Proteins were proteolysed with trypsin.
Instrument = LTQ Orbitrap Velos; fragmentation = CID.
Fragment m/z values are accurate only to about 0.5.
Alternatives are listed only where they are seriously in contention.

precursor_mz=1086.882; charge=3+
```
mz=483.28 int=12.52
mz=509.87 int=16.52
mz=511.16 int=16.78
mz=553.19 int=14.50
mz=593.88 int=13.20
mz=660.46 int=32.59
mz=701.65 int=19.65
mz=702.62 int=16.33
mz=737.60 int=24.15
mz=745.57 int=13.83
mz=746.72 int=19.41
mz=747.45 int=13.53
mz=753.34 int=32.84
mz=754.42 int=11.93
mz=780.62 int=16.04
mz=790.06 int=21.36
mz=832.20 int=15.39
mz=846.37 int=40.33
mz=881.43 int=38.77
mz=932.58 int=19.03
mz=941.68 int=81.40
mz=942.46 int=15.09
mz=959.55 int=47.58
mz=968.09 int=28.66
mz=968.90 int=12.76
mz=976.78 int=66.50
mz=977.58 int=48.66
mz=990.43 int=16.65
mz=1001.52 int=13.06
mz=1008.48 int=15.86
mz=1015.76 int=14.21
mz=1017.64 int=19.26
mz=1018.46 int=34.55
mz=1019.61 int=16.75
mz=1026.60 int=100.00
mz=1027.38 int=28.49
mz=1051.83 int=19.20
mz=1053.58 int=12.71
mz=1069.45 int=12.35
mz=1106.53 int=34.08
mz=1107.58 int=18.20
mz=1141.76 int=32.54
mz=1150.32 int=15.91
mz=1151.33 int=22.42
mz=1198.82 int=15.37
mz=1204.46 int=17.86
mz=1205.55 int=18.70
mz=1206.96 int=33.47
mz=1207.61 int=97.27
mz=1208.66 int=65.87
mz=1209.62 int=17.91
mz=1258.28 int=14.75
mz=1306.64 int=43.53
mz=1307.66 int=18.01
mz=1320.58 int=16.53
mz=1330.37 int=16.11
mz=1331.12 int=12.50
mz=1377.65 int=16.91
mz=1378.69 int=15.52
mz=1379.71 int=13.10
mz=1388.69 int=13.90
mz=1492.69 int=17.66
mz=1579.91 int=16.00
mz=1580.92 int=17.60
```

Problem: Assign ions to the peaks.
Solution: [(483.28, "y4"), (509.87, "b8 2+"), (511.16, "b4"), (553.19, "b9 2+"), (660.46, "b11 2+"), (753.34, "b6"), (754.42, "b6 isotope"), (790.06, "b14 2+"), (846.37, "y7"), (881.43, "b7"), (932.58, "b17-H2O 2+"), (941.68, "b17 2+"), (959.55, "y8"), (968.09, "b18-H2O 2+"), (976.78, "b18 2+"), (990.43, "a8"), (1001.52, "b8-NH3"), (1017.64, "b19-H2O 2+"), (1018.46, "b8"), (1019.61, "b8 isotope"), (1026.60, "b19 2+"), (1106.53, "y9"), (1107.58, "y9 isotope"), (1204.46, "b10"), (1206.96, "b22 2+"), (1207.61, "y10"), (1208.66, "y10 isotope"), (1306.64, "y11"), (1307.66, "y11 isotope"), (1377.65, "y12"), (1378.69, "y12 isotope"), (1388.69, "b25 2+"), (1492.69, "y13"), (1579.91, "y14"), (1580.92, "y14 isotope")]

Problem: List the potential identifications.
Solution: SR[+10.0083]QELEQHSVDTASTSDAVTFITYVQSLK[+8.0142] (99%)

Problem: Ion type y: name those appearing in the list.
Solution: y4, y7, y8, y9, y10, y11, y12, y13 and y14.

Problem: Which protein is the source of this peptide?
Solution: Cytoplasmic dynein 1 heavy chain 1 (DYNC1H1, Q14204), residues 1149 to 1177.